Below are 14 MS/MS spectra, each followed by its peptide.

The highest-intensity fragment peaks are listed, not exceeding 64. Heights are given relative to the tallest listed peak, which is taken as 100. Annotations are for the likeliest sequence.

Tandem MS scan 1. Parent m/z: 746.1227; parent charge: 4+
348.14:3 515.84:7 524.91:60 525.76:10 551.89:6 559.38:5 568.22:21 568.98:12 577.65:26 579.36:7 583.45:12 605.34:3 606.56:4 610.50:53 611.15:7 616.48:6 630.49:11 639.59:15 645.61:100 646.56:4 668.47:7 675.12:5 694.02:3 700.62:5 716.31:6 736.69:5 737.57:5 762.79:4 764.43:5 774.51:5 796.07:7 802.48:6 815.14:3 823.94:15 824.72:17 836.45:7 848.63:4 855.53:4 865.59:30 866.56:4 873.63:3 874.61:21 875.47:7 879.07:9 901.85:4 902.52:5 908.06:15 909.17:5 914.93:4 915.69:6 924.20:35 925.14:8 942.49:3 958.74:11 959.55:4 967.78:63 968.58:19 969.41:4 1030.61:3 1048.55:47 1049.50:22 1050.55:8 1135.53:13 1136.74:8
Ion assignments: 645.61: b18(3+); 967.78: b18(2+); 524.91: y11(2+); 1048.55: y11; 924.20: b17(2+); 865.59: b16-18(2+); 1049.50: y11+i; 874.61: b16(2+); 568.22: y12(2+); 908.06: b26(3+); 823.94: b15(2+); 1135.53: y12; 583.45: b5; 958.74: b18-18(2+); 879.07: b25(3+); 668.47: y14(2+); 579.36: y6; 836.45: y9; 774.51: b14(2+); 1030.61: y11-18; 348.14: y4
Candidates, best first:
1) LKNNLVGHHGYVNTVTVSPDGSLC(+57.02)ASGGK (0.90)
Elemental formula: C127H205N39O42S | Monoisotopic mass: 2980.4825 Da | Share of listed intensity explained: 60%

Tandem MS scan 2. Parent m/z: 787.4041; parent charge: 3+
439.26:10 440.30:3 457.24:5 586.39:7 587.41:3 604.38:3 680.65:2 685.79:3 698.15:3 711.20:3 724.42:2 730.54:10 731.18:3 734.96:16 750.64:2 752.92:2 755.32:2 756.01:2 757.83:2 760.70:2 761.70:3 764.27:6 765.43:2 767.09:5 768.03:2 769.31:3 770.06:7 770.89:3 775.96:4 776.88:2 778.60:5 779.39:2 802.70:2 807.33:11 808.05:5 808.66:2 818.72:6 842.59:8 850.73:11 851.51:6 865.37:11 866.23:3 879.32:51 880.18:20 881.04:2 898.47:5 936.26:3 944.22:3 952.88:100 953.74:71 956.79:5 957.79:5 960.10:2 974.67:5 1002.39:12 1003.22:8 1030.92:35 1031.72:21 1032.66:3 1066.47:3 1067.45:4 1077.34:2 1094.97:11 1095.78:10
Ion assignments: 952.88: y17(2+); 879.32: y16(2+); 1030.92: y19(2+); 1002.39: y18(2+); 850.73: y15(2+); 1094.97: y21(2+); 807.33: y14(2+); 439.26: b6-18; 457.24: b6; 778.60: y13(2+); 604.38: b7; 440.30: b6-18+i
Candidates, best first:
1) ATGAGVFGSGWAWLVVRPQESGK (0.90)
Elemental formula: C108H162N30O30 | Monoisotopic mass: 2359.2073 Da | Share of listed intensity explained: 45%

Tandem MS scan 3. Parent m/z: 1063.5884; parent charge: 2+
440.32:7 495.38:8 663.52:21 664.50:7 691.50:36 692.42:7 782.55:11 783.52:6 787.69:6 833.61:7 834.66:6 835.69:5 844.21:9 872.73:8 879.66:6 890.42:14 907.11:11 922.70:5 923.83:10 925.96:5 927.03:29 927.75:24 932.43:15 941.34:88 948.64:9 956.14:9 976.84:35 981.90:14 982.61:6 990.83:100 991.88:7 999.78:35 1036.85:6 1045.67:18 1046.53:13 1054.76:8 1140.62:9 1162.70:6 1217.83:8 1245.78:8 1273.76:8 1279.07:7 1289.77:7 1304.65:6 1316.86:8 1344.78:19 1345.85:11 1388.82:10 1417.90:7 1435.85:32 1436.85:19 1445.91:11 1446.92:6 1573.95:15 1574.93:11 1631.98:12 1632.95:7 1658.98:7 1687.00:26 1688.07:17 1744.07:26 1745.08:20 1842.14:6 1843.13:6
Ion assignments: 990.83: b20(2+) or y19-18(2+); 941.34: b19(2+); 691.50: b7; 999.78: y19(2+); 1435.85: y14; 1744.07: b18; 1687.00: b17; 663.52: a7 or y6-18; 1745.08: y17; 1436.85: y14+i; 1344.78: b14; 1688.07: b17+i; 1573.95: b16; 1631.98: y16; 1445.91: b15; 782.55: y7; 1574.93: b16+i; 1345.85: b14+i; 844.21: b17(2+); 872.73: b18(2+); 1054.76: prec-18(2+); 1245.78: b13; 1316.86: a14; 495.38: b5; 440.32: y4; 692.42: b7+i; 1632.95: y16+i; 1658.98: a17; 783.52: y7+i; 1843.13: y18+i; 1842.14: y18; 787.69: b16(2+); 1446.92: b15+i
Candidates, best first:
1) AGRPIPVPGSGQQVTQLGHVK (0.99)
Elemental formula: C93H156N30O27 | Monoisotopic mass: 2125.1756 Da | Share of listed intensity explained: 65%

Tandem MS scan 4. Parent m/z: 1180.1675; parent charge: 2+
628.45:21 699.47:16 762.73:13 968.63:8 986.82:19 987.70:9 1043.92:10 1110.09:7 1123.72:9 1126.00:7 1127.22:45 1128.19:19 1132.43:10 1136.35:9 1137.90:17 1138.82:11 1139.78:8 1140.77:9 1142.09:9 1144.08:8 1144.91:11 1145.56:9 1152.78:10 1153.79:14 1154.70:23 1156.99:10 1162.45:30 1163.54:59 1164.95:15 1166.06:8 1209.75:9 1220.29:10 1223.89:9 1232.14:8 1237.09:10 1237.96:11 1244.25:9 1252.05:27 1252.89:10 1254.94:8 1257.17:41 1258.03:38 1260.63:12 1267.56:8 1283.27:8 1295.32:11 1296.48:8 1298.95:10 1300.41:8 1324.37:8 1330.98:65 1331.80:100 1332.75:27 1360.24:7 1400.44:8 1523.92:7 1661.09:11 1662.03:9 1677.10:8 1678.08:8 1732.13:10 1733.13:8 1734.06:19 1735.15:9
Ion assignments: 628.45: y6; 1734.06: y19; 699.47: y7; 1237.96: y13; 1661.09: b18; 1732.13: b19; 1735.15: y19+i; 1662.03: b18+i; 968.63: y10; 1678.08: y18+i; 1733.13: b19+i; 1677.10: y18
Candidates, best first:
1) SLLALQGPAAAEVVAGLVAPGVDLK (0.90)
Elemental formula: C107H183N27O32 | Monoisotopic mass: 2358.3522 Da | Share of listed intensity explained: 14%

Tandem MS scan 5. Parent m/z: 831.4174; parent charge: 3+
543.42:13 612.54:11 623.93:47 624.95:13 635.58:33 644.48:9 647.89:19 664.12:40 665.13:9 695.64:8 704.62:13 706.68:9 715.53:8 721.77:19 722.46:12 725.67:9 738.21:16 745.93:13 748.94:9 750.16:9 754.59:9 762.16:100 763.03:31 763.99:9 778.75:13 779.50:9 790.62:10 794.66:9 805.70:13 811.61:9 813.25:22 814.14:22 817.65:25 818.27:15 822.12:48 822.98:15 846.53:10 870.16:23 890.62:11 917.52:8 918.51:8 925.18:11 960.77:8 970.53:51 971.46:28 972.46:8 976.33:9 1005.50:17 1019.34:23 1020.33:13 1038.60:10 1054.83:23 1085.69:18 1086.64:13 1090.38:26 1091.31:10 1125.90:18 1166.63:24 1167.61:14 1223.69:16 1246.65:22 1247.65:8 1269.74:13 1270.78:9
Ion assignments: 762.16: y18(2+); 970.53: b11; 664.12: y16(2+); 635.58: y15(2+); 971.46: b11+i; 1090.38: y25(2+); 1166.63: b13; 1019.34: y23(2+); 1054.83: y24(2+); 1125.90: y26(2+); 1085.69: y13; 1223.69: b14; 1167.61: b13+i; 704.62: b16(2+) or y17-18(2+); 1086.64: y13+i; 1269.74: y15; 925.18: b21(2+); 612.54: b14(2+); 846.53: y10; 644.48: y8; 811.61: y19(2+); 1270.78: y15+i; 715.53: y9; 917.52: y11; 960.77: b22(2+)
Candidates, best first:
1) NGAAAAGDKDVPVGPSPAAMAAAAAAAAK (0.99)
Elemental formula: C105H174N32O36S | Monoisotopic mass: 2491.2489 Da | Share of listed intensity explained: 47%

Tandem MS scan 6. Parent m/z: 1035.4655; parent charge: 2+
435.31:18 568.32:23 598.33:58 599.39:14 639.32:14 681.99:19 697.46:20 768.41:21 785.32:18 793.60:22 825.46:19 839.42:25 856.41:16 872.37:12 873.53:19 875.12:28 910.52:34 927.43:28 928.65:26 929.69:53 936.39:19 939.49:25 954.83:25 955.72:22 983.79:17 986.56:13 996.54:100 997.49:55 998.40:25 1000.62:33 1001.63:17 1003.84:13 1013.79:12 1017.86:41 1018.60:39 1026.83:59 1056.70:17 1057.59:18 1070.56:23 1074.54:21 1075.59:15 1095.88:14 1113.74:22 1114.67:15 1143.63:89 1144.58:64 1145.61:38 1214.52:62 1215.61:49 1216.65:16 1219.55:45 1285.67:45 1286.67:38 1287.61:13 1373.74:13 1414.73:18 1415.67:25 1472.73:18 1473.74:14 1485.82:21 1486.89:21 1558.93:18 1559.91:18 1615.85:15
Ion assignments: 996.54: y9; 1143.63: y10; 1144.58: y10+i; 1214.52: y11; 1026.83: prec-18(2+); 598.33: y4; 997.49: y9+i; 1215.61: y11+i; 1285.67: y12; 1286.67: y12+i; 927.43: b9; 839.42: b8-17; 939.49: y8; 568.32: b5-17; 1074.54: b10; 1486.89: y14+i; 1485.82: y14; 768.41: y6 or b7-17; 697.46: y5; 825.46: y7; 1057.59: b10-17; 1472.73: b15; 435.31: y3; 785.32: b7; 1414.73: y13; 856.41: b8; 1075.59: b10+i; 599.39: y4+i; 1473.74: b15+i; 639.32: b6-17; 1373.74: b14
Candidates, best first:
1) QAQQEAEAAFGNGAVYMER (0.99)
Elemental formula: C87H132N26O31S | Monoisotopic mass: 2068.9273 Da | Share of listed intensity explained: 57%

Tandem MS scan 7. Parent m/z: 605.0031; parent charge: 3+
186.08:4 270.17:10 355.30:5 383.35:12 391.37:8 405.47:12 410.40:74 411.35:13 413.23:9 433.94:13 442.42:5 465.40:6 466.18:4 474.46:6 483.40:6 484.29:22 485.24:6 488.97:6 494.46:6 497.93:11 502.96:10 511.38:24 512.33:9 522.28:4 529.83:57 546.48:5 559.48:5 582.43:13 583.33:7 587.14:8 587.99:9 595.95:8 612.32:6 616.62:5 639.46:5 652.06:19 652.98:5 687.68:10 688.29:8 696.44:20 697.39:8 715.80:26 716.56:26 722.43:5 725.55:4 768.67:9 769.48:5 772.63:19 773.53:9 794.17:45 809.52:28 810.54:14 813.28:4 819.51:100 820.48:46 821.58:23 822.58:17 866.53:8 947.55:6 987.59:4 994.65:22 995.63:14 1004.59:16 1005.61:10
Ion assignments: 819.51: y7; 410.40: y7(2+); 820.48: y7+i; 809.52: b10; 715.80: y15(2+); 511.38: b6; 994.65: b12; 696.44: b9; 652.06: y13(2+); 772.63: y16(2+); 1004.59: y9; 995.63: b12+i; 810.54: b10+i; 582.43: b7; 433.94: b11(2+); 405.47: b10(2+); 383.35: b4; 497.93: b12(2+); 687.68: y14(2+); 502.96: y9(2+); 1005.61: y9+i; 270.17: b3; 512.33: b6+i; 587.99: y11(2+); 768.67: b17(2+); 391.37: y3; 697.39: b9+i; 866.53: b11; 947.55: y8; 474.46: y8(2+); 483.40: a6; 488.97: b12-18(2+); 722.43: y6; 639.46: b8; 355.30: a4; 616.62: y12(2+); 559.48: y10(2+); 546.48: b13(2+); 522.28: y4; 987.59: y9-17
Candidates, best first:
1) VAVLGAAGGIGQPLSMLMK (0.99)
Elemental formula: C80H141N21O22S2 | Monoisotopic mass: 1812.0001 Da | Share of listed intensity explained: 68%

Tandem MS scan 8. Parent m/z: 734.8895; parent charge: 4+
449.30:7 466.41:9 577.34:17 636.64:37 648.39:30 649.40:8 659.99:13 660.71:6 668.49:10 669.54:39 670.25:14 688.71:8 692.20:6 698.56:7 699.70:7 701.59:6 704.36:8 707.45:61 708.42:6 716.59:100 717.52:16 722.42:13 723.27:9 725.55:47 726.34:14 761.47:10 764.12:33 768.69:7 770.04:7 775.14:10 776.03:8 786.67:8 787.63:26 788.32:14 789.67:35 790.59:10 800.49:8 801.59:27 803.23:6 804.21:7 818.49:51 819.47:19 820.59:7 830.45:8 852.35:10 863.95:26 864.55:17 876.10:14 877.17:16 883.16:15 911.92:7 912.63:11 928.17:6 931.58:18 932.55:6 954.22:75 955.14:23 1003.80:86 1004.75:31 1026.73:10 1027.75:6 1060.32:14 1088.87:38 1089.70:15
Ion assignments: 1003.80: b19(2+); 954.22: b18(2+); 707.45: b20(3+); 818.49: y9; 725.55: y22(3+); 669.54: b19(3+); 1088.87: b21(2+); 636.64: b18(3+); 764.12: b22(3+); 648.39: y7; 787.63: b23(3+); 819.47: y9+i; 931.58: y10 or y19(2+); 577.34: y6; 883.16: y18(2+) or b26(3+); 1060.32: b20(2+); 761.47: y8; 466.41: y10(2+); 800.49: y9-18; 830.45: b24(3+); 649.40: y7+i; 804.21: b15(2+); 449.30: y5; 701.59: y15(2+)
Candidates, best first:
1) APSHIQEQAIPHLLAGQDVIGLAQTGSGK (0.90)
Elemental formula: C128H210N38O41 | Monoisotopic mass: 2935.5516 Da | Share of listed intensity explained: 54%

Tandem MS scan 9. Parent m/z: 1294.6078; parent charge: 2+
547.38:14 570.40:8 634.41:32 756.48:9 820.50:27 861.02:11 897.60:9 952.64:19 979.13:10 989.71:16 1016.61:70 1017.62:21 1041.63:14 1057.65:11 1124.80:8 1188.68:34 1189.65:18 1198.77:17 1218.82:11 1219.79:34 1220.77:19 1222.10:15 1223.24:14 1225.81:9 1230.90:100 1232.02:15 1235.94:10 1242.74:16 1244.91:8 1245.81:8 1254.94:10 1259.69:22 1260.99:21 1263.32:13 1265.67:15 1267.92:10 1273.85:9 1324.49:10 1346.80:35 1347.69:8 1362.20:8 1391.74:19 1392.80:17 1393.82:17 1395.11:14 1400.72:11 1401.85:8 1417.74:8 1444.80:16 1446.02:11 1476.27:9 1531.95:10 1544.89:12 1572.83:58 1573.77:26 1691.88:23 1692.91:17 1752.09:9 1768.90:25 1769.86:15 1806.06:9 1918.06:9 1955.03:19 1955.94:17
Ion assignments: 1230.90: y25(2+); 1016.61: y10; 1572.83: b17; 1346.80: y14; 1188.68: y12; 634.41: y6; 820.50: y8; 1573.77: b17+i; 1768.90: b19; 1691.88: y17; 1259.69: y13; 1017.62: y10+i; 1955.03: b21; 1189.65: y12+i; 1955.94: b21+i; 1692.91: y17+i; 1242.74: b13; 1769.86: b19+i; 547.38: y5; 1400.72: b15; 1057.65: b11; 1531.95: y16; 897.60: b10; 756.48: a9; 1918.06: y19; 1401.85: b15+i; 1347.69: y14+i; 1417.74: y15
Candidates, best first:
1) GAPGSTAELLC(+57.02)NASAGDPVSVSPVM(+15.99)GK (0.99)
Elemental formula: C107H178N30O40S2 | Monoisotopic mass: 2587.2258 Da | Share of listed intensity explained: 59%

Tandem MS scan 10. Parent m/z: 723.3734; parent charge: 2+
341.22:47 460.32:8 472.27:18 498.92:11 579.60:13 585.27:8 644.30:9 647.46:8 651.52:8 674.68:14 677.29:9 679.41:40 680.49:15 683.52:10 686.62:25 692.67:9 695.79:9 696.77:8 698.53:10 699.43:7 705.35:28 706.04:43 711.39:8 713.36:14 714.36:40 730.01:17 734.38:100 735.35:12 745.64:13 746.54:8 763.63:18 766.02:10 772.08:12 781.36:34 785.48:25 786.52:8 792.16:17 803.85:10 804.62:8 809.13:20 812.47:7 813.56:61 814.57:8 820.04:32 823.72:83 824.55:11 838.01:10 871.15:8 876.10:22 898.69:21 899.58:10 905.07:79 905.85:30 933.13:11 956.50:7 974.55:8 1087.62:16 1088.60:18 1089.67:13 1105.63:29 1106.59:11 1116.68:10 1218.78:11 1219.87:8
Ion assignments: 341.22: y3; 714.36: prec-18(2+); 1105.63: b11; 785.48: y7; 898.69: y8; 472.27: y4; 1088.60: b11-17; 1087.62: b11-18; 1089.67: b11-17+i; 1106.59: b11+i; 1116.68: y10; 899.58: y8+i; 698.53: y6; 644.30: b7-17; 786.52: y7+i; 974.55: b10; 585.27: y5; 956.50: b10-18
Candidates, best first:
1) GNGTSMISLIMPPK (0.99)
Elemental formula: C62H108N16O19S2 | Monoisotopic mass: 1444.7418 Da | Share of listed intensity explained: 25%

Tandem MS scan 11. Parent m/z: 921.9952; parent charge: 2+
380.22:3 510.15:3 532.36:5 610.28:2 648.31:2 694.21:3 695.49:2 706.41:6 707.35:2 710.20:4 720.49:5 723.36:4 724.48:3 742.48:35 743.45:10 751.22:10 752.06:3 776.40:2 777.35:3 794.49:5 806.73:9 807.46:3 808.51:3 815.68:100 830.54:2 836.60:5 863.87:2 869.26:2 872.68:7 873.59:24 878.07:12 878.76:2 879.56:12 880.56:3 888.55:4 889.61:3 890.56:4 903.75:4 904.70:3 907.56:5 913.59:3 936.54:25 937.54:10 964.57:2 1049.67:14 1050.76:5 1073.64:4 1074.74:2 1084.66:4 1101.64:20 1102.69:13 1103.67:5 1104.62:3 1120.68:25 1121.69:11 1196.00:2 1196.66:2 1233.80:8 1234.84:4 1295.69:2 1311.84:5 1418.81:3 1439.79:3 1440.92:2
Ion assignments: 815.68: y18(2+); 742.48: y8; 1120.68: y12; 936.54: y10; 1101.64: b12; 1049.67: y11; 879.56: y9; 1121.69: y12+i; 937.54: y10+i; 743.45: y8+i; 806.73: y18-18(2+); 1233.80: y13; 872.68: y19(2+); 706.41: b8-17; 532.36: y6; 907.56: b10; 1050.76: y11+i; 794.49: b9; 1311.84: b14; 1073.64: a12; 1234.84: y13+i; 1084.66: b12-17; 723.36: b8; 890.56: b10-17; 1418.81: y16; 880.56: y9+i; 1439.79: b16; 964.57: b11; 695.49: a8; 776.40: b9-18; 610.28: b7; 707.35: b8-17+i; 1440.92: b16+i
Candidates, best first:
1) VNPNGGAIALGHPLGATGAR (0.99)
Elemental formula: C79H131N27O24 | Monoisotopic mass: 1841.9860 Da | Share of listed intensity explained: 72%

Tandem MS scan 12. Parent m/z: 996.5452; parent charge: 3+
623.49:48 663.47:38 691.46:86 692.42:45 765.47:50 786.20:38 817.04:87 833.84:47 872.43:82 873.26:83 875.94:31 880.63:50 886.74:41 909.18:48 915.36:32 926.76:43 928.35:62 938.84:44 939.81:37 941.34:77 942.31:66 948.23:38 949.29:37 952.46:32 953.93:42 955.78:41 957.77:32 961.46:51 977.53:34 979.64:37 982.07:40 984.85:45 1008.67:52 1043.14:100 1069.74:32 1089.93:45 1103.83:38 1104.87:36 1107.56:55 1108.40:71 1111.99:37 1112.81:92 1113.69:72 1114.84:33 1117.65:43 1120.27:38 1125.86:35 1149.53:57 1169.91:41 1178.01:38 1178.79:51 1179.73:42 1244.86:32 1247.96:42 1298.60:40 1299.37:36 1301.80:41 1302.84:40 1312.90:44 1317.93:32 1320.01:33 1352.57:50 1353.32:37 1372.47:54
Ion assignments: 691.46: b7; 872.43: b18(2+) or y16(2+); 941.34: b19(2+); 1149.53: y22(2+); 1107.56: y10; 1008.67: y9; 1352.57: y26(2+); 880.63: y8; 765.47: y7; 692.42: b7+i; 1117.65: b12; 1301.80: y12; 1302.84: y12+i; 1244.86: y11
Candidates, best first:
1) AGRPIPVPGSGQQVTQLGHVKDLSTAFVK (0.90)
Elemental formula: C133H219N39O39 | Monoisotopic mass: 2986.6352 Da | Share of listed intensity explained: 25%

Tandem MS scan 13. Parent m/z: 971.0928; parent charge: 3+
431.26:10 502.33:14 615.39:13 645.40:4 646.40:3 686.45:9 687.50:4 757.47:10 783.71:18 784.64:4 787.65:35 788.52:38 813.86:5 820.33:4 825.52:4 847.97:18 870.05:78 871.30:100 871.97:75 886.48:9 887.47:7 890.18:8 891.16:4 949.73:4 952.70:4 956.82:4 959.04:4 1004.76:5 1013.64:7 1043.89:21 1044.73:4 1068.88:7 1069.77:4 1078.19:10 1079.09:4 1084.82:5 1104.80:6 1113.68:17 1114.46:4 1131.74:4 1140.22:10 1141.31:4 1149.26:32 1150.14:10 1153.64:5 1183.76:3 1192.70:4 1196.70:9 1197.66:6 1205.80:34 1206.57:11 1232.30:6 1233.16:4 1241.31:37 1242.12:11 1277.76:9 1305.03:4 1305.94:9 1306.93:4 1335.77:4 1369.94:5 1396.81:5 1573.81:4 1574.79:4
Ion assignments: 1241.31: b23(2+); 1205.80: b22(2+); 1149.26: b21(2+); 1113.68: b20(2+); 502.33: y4; 615.39: y5; 1078.19: b19(2+); 1140.22: b21-18(2+); 431.26: y3; 757.47: y7; 686.45: y6; 1196.70: b22-18(2+); 886.48: y8; 1013.64: b18(2+); 1153.64: b10; 1305.03: b24(2+); 687.50: y6+i; 956.82: b17(2+)
Candidates, best first:
1) HMQQQQADGEAGEEEDELEAALAQQR (0.90)
Elemental formula: C116H183N37O49S | Monoisotopic mass: 2910.2686 Da | Share of listed intensity explained: 29%

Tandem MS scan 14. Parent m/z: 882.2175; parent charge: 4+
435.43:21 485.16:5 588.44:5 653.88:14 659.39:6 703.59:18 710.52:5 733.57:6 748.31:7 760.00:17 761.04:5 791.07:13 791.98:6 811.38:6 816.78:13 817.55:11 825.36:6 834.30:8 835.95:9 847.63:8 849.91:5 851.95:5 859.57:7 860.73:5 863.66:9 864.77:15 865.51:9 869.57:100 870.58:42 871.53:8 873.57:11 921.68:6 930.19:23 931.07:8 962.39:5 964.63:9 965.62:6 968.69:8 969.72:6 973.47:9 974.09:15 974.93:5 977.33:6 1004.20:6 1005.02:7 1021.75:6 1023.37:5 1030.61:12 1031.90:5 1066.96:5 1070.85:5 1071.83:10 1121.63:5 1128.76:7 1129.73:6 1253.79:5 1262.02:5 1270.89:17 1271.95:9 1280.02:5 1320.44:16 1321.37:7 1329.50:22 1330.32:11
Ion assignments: 869.57: y8; 870.58: y8+i; 930.19: b18(2+); 1329.50: b26(2+); 435.43: y8(2+); 703.59: b14(2+); 1270.89: y12 or b25-18(2+); 760.00: b15(2+); 1320.44: b26-18(2+); 653.88: b13(2+); 816.78: b16(2+); 791.07: y15(2+); 1030.61: b20(2+); 873.57: b17(2+); 973.47: b19(2+); 964.63: b19-18(2+); 968.69: y9; 1128.76: b22(2+); 659.39: y6; 588.44: y5
Candidates, best first:
1) DLVTAVGQHC(+57.02)PGAVLNIISNPVNSTVPIAAEQLK (0.90)
Elemental formula: C154H257N43O49S | Monoisotopic mass: 3524.8661 Da | Share of listed intensity explained: 56%

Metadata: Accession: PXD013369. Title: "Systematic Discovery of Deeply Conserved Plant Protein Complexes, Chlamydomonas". The sample under study is from Chlamydomonas reinhardtii. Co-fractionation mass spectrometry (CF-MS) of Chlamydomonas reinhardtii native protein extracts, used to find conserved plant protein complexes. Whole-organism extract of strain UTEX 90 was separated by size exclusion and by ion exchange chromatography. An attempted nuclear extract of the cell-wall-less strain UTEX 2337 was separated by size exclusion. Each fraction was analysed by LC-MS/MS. The sample: run type: fraction series; strain: UTEX 2337 (cell wall-less); material: whole cells; extract: nuclear extract (CelLytic PN kit); method: size exclusion fractionation (BioSep-SEC-s4000), Orbitrap Fusion; fraction: 34. Proteins were cut into peptides with trypsin. MS2 resolution: low (0.5 m/z tolerance).